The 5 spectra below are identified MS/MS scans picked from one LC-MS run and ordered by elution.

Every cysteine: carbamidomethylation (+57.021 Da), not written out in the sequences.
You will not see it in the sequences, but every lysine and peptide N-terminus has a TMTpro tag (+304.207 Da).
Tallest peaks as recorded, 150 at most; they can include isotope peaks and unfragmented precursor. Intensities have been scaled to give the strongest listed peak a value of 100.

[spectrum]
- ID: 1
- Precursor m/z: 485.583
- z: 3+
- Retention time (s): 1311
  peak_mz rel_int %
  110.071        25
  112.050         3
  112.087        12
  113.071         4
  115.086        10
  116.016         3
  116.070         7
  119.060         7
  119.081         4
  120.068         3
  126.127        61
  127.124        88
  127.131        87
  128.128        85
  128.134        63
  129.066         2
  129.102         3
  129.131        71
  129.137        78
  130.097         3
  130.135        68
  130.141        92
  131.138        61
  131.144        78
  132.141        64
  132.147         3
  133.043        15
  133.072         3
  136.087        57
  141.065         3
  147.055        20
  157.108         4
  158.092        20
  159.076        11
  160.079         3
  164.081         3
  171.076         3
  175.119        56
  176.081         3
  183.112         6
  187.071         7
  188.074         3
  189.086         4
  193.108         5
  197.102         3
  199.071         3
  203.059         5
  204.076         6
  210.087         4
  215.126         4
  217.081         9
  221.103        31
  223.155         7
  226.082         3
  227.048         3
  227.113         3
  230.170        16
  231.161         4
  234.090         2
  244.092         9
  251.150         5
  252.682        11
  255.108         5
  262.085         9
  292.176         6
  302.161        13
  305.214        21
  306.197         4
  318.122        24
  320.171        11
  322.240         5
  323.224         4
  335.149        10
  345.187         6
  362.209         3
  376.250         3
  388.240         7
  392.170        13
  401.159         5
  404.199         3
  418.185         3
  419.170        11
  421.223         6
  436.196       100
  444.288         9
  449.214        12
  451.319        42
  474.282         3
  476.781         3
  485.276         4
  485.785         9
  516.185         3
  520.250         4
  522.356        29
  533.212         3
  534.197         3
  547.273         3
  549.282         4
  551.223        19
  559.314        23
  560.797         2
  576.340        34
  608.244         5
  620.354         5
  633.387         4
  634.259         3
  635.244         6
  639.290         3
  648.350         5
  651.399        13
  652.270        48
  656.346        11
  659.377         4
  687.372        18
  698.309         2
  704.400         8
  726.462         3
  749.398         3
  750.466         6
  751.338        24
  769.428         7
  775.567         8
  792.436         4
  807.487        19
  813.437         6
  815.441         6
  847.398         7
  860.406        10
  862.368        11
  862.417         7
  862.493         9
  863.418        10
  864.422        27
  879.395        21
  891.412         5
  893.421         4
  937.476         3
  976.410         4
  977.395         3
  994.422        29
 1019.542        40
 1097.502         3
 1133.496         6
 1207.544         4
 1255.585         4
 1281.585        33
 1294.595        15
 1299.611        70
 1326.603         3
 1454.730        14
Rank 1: RDQVTDTCR
Posterior probability: 0.99
PTMs: only the fixed ones
Calculated mass: 1453.7268 Da
Cleavages seen: 8 of 8
Peak annotations: 112.09: Imm-R-NH3, 126.13: tag reporter, 127.12: tag reporter, 127.13: tag reporter, 128.13: tag reporter, 128.13: tag reporter, 129.13: tag reporter, 129.14: tag reporter, 130.14: tag reporter, 130.14: tag reporter, 131.14: tag reporter, 131.14: tag reporter, 132.14: tag reporter, 132.15: tag reporter, 133.04: Imm-C(cam), 157.11: y1-H2O+, 158.09: y1-NH3+, 175.12: y1+, 210.09: y3-NH3++, 231.16: b1++, 305.21: whole tag, 318.12: y2-NH3+, 335.15: y2+, 418.19: y3-H2O+, 419.17: y3-NH3+, 436.20: y3+, 533.21: y4-H2O+, 534.20: y4-NH3+, 551.22: y4+, 559.31: b2-NH3+, 560.80: b7++, 576.34: b2+, 634.26: y5-H2O+, 635.24: y5-NH3+, 652.27: y5+, 687.37: b3-NH3+, 704.40: b3+, 751.34: y6+, 862.37: y7-NH3+, 879.40: y7+, 976.41: y8-H2O+, 977.40: y8-NH3+, 994.42: y8+, 1019.54: b6+, 1454.73: p+

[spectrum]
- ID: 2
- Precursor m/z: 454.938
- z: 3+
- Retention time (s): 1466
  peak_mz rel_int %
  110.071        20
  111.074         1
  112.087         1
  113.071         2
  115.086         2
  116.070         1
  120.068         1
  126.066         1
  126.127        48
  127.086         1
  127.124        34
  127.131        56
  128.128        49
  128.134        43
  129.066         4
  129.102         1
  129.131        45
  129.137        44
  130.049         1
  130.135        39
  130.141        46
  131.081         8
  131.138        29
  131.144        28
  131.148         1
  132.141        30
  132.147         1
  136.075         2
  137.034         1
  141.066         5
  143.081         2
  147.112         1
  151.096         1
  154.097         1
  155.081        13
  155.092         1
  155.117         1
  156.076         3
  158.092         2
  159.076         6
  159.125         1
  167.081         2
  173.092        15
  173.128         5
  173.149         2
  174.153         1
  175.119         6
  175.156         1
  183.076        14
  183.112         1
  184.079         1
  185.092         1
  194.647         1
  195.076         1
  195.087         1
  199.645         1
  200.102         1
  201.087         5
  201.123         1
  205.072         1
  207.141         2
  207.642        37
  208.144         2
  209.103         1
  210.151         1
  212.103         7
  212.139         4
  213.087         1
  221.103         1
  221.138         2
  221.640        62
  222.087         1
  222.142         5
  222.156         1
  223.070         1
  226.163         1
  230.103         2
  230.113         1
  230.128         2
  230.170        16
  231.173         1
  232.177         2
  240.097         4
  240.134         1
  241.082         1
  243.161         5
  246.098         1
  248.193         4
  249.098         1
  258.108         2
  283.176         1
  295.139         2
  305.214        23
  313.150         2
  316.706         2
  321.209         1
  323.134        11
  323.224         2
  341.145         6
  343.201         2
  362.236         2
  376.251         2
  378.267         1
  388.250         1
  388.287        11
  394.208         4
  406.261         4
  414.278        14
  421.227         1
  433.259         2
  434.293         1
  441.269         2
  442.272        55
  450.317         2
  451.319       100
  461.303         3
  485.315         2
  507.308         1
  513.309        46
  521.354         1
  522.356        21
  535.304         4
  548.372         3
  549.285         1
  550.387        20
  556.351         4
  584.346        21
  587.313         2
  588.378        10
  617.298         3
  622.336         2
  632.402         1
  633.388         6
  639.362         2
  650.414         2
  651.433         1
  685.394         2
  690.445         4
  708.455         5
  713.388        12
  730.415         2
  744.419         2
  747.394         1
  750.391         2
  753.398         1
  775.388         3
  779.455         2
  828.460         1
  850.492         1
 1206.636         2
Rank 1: HAAEQAK
Posterior probability: 0.99
PTMs: only the fixed ones
Calculated mass: 1361.7912 Da
Cleavages seen: 6 of 6
Peak annotations: 110.07: Imm-H, 111.07: Imm-H iso1, 115.09: int AA-CO, 126.13: tag reporter, 127.12: tag reporter, 127.13: tag reporter, 128.13: tag reporter, 128.13: tag reporter, 129.13: tag reporter, 129.14: tag reporter, 130.14: tag reporter, 130.14: tag reporter, 131.14: tag reporter, 131.14: tag reporter, 131.15: tag reporter, 132.14: tag reporter, 132.15: tag reporter, 143.08: int AA, 173.09: int AE-CO, 183.08: int AE-H2O, 184.08: int AE-H2O iso1, 200.10: int QA, 201.09: int AE, 221.64: b1++, 222.14: b1++ iso1, 226.16: y1++, 230.11: int EQ-CO, 240.10: int EQ-H2O, 258.11: int EQ, 305.21: whole tag, 414.28: a1+, 421.23: b5++, 434.29: y1-NH3+, 442.27: b1+, 451.32: y1+, 485.32: a2+, 513.31: b2+, 522.36: y2+, 556.35: a3+, 584.35: b3+, 632.40: y3-H2O+, 633.39: y3-NH3+, 650.41: y3+, 685.39: a4+, 713.39: b4+, 779.46: y4+, 850.49: y5+

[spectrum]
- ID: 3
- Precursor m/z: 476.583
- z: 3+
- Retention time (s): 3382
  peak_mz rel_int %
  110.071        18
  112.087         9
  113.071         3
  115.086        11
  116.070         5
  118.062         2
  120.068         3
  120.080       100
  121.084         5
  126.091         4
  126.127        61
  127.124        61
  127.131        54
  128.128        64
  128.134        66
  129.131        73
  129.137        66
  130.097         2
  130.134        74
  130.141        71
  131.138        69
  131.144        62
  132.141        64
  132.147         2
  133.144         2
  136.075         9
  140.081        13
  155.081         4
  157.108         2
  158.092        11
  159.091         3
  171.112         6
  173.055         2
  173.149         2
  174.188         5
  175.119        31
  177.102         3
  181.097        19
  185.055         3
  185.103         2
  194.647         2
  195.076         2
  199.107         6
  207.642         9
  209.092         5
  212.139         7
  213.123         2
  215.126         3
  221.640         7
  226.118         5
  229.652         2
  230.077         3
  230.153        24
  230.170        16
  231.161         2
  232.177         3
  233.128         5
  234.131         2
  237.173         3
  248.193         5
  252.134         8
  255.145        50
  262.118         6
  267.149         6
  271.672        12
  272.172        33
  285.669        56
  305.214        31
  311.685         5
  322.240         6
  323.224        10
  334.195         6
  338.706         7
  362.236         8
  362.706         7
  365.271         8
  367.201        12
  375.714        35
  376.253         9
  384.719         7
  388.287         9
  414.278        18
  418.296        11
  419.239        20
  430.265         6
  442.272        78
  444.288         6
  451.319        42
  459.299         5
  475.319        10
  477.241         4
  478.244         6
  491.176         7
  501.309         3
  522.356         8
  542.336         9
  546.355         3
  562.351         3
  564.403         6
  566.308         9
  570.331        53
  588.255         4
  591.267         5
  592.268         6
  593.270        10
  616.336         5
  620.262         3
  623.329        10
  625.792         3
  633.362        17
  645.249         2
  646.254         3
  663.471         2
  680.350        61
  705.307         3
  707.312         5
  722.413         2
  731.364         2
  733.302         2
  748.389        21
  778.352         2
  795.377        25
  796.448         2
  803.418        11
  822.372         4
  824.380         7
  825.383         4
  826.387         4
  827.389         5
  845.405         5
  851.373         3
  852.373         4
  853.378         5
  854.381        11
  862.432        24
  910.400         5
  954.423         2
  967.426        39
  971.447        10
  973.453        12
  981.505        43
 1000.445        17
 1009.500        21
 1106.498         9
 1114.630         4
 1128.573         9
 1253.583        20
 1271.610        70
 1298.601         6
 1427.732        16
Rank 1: RGDDGGFFPR
Posterior probability: 0.99
PTMs: only the fixed ones
Calculated mass: 1426.7278 Da
Cleavages seen: 9 of 9
Peak annotations: 112.09: Imm-R-NH3, 120.08: Imm-F, 121.08: Imm-F iso1, 126.13: tag reporter, 127.12: tag reporter, 127.13: tag reporter, 128.13: tag reporter, 128.13: tag reporter, 129.13: tag reporter, 129.14: tag reporter, 130.13: tag reporter, 130.14: tag reporter, 131.14: tag reporter, 131.14: tag reporter, 132.14: tag reporter, 132.15: tag reporter, 133.14: tag reporter, 157.11: y1-H2O+, 158.09: y1-NH3+, 175.12: y1+, 230.08: int DGG, 231.16: b1++, 255.15: y2-NH3+, 262.12: int GGF, 272.17: y2+, 305.21: whole tag, 419.24: y3+, 501.31: b2-NH3+, 566.31: y4+, 616.34: b3-NH3+, 623.33: y5+, 633.36: b3+, 680.35: y6+, 731.36: b4-NH3+, 748.39: b4+, 778.35: y7-NH3+, 795.38: y7+, 845.41: b6-NH3+, 862.43: b6+, 910.40: y8+, 967.43: y9+, 981.51: a7+, 1009.50: b7+, 1427.73: p+

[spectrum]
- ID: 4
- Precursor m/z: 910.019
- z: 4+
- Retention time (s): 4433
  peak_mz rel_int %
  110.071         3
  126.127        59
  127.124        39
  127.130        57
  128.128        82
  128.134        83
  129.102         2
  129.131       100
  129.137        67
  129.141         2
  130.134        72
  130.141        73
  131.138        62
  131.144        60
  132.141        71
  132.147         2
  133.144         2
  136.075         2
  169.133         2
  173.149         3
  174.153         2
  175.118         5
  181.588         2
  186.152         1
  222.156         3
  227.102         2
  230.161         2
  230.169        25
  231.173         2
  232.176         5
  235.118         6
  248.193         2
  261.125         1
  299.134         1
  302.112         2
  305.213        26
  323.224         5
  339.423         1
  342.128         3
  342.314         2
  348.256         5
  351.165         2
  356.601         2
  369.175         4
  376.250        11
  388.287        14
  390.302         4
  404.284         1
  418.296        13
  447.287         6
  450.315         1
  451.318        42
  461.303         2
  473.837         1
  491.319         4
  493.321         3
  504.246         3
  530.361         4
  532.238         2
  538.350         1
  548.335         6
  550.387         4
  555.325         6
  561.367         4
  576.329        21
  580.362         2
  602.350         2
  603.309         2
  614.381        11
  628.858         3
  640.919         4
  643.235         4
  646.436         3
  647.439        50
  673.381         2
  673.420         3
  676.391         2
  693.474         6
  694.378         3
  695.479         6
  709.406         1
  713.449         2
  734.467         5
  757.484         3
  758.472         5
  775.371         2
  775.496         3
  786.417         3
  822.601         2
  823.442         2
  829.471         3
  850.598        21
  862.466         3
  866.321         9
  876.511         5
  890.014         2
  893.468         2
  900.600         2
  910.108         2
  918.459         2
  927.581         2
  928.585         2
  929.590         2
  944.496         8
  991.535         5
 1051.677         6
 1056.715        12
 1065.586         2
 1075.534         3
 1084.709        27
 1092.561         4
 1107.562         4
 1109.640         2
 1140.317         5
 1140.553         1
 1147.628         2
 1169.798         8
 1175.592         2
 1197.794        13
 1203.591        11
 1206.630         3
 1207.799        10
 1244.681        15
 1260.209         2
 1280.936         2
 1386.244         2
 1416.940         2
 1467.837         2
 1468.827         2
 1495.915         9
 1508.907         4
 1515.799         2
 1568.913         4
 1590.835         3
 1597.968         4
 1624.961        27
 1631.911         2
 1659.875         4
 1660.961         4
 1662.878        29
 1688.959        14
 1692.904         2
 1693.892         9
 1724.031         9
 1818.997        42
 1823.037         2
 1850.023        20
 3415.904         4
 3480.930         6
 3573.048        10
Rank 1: IKPHLM(ox)SQEVPEDWDKQPVK
Posterior probability: 0.99
PTMs: oxidation on M6
Calculated mass: 3636.0492 Da
Cleavages seen: 12 of 19
Peak annotations: 110.07: Imm-H, 126.13: tag reporter, 127.12: tag reporter, 127.13: tag reporter, 128.13: tag reporter, 128.13: tag reporter, 129.13: tag reporter, 129.14: tag reporter, 129.14: tag reporter, 130.13: tag reporter, 130.14: tag reporter, 131.14: tag reporter, 131.14: tag reporter, 132.14: tag reporter, 132.15: tag reporter, 133.14: tag reporter, 305.21: whole tag, 342.13: int PED, 390.30: a1+, 418.30: b1+, 451.32: y1+, 550.39: y2+, 643.24: int PEDWD, 647.44: y3+, 676.39: int DKQ, 757.48: y4-H2O+, 758.47: y4-NH3+, 775.50: y4+, 822.60: a2+, 850.60: b2+, 862.47: int WDKQ, 1056.72: a4+, 1075.53: int PEDWDK, 1084.71: b4+, 1169.80: a5+, 1197.79: b5+, 1206.63: b15-H2O++, 1207.80: y5+, 1495.92: b8-CH4SO+, 1508.91: y7+, 1624.96: b9-CH4SO+, 1660.96: a9+, 1688.96: b9+, 1724.03: b10-CH4SO+, 1850.02: y10+

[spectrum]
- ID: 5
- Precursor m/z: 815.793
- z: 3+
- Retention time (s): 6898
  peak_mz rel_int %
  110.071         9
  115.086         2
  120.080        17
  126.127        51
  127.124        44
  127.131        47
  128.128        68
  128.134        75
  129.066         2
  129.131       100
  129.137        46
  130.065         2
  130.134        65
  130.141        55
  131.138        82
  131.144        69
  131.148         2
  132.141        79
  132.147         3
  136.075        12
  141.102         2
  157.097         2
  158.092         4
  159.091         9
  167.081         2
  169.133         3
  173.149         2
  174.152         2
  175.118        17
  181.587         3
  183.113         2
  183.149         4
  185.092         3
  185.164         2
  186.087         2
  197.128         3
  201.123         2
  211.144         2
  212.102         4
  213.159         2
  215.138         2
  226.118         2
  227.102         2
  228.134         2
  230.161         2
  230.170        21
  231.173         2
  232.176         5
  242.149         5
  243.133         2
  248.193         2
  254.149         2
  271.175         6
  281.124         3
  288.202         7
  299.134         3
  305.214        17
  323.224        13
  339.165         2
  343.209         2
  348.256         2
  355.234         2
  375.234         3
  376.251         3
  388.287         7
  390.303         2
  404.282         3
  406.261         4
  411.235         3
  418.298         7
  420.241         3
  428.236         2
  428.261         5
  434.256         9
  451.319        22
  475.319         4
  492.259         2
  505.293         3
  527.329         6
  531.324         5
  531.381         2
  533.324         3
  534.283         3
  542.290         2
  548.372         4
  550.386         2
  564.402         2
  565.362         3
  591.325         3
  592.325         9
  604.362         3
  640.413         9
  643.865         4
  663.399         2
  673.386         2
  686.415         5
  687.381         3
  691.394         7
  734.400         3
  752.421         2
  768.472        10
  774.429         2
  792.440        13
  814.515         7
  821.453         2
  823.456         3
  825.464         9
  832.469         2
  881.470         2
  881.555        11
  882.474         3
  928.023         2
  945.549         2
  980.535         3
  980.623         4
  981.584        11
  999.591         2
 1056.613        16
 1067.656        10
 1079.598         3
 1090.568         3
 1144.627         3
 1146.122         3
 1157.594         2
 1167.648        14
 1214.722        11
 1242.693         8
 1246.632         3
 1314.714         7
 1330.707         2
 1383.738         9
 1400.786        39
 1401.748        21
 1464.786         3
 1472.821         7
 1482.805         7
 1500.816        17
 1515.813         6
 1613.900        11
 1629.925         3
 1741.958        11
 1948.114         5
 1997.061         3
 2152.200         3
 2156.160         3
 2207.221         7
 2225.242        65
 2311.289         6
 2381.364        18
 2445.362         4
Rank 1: EKDGEFSVLQLVGM(ox)LR
Posterior probability: 0.99
PTMs: oxidation on M14
Calculated mass: 2444.3594 Da
Cleavages seen: 12 of 15
Peak annotations: 120.08: Imm-F, 126.13: tag reporter, 127.12: tag reporter, 127.13: tag reporter, 128.13: tag reporter, 128.13: tag reporter, 129.13: tag reporter, 129.14: tag reporter, 130.13: tag reporter, 130.14: tag reporter, 131.14: tag reporter, 131.14: tag reporter, 131.15: tag reporter, 132.14: tag reporter, 132.15: tag reporter, 158.09: y1-NH3+, 175.12: y1+, 271.18: y2-NH3+, 288.20: y2+, 305.21: whole tag, 355.23: int LQL, 406.26: a1+, 428.26: y4-CH4SO+, 434.26: b1+, 492.26: y4+, 527.33: y5-CH4SO+, 591.33: y5+, 640.41: y6-CH4SO+, 687.38: y6-NH3+, 734.40: int KDGE, 768.47: y7-CH4SO+, 832.47: y7+, 881.56: y8-CH4SO+, 928.02: b11++, 945.55: y8+, 980.62: y9-CH4SO+, 981.58: b3+, 1067.66: y10-CH4SO+, 1167.65: b5+, 1214.72: y11-CH4SO+, 1314.71: b6+, 1383.74: b7-H2O+, 1400.79: y13-CH4SO+, 1401.75: b7+, 1464.79: y13+, 1472.82: a8+, 1482.81: b8-H2O+, 1500.82: b8+, 1515.81: y14-CH4SO+, 1613.90: b9+, 1741.96: b10+, 1948.11: y15-CH4SO+, 2445.36: p+

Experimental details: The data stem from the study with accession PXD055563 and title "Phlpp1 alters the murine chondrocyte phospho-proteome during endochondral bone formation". The analysed material came from Mus musculus. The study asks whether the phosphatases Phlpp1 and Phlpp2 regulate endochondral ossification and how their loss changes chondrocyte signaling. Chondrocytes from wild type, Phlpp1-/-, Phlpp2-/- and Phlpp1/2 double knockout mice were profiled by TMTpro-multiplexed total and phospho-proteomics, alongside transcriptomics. Experimental condition: material: chondrocytes; extract: total protein (unenriched); fraction: 12. Digestion enzyme: trypsin. Mass spectrometer used: Orbitrap Fusion Lumos.